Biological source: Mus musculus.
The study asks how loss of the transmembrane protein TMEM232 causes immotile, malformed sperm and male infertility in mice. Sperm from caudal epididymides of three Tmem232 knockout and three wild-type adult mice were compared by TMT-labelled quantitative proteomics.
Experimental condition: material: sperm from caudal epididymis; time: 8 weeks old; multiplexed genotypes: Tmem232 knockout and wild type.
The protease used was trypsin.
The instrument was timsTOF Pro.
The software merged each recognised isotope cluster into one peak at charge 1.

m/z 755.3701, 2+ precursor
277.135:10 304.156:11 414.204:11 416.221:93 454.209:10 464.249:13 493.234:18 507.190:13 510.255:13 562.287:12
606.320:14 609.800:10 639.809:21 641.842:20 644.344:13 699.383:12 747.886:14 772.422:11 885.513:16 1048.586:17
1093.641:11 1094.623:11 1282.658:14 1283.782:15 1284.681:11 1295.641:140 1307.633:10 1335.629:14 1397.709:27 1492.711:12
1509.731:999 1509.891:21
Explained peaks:
m/z 304.156: y2
m/z 772.422: y6
m/z 1295.641: y10
m/z 1335.629: b11
m/z 414.204: y3-18
m/z 639.809: y10-17(2+)
m/z 1307.633: a11
m/z 1509.731: prec
Top hit: VDQEIMNIIQER with a sodium ion in place of a proton (+21.982 Da); the site is not settled
Confidence in the match: toss-up
Other contenders: none